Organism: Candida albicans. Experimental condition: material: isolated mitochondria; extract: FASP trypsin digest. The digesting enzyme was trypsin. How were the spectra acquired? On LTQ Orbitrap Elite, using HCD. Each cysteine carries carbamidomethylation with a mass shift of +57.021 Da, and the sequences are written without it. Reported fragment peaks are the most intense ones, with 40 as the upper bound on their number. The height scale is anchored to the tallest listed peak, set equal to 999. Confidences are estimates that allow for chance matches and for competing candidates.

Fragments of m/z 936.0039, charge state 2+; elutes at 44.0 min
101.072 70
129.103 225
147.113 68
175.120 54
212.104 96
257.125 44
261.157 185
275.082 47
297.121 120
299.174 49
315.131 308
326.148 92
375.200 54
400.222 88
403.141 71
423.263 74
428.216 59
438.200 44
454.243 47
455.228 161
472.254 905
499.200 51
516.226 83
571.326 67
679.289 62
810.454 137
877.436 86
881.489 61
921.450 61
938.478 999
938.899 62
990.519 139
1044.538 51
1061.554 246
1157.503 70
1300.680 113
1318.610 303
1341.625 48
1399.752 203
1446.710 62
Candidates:
1) GLQQQGQHLAPAAVPNNK, 0.99
Modified residues: none
Molecular formula: C80H131N27O25
Monoisotopic mass: 1869.9809 Da
Precursor error: +6.6 ppm
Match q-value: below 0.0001
Source protein: MHD domain-containing protein (CAALFM_C400420CA, A0A1D8PL12)
Taxon: Candida albicans
Residues whose order the peaks leave open: G1-Q3, Q4-H8, P11-A13
What each peak is: y1 147.11; y2 261.16; y3 375.20; y4 472.25; y5 571.33; y8 810.45; y9 881.49; b3 299.17; b8 877.44; b9 990.52; b10 1061.55; b13 1300.68; b14 1399.75; y1-H2O 129.10; y4-H2O 454.24; y4-NH3 455.23; b10-NH3 1044.54; PN internal 212.10; QQ internal 257.13; PNN internal 326.15; imm Q 101.07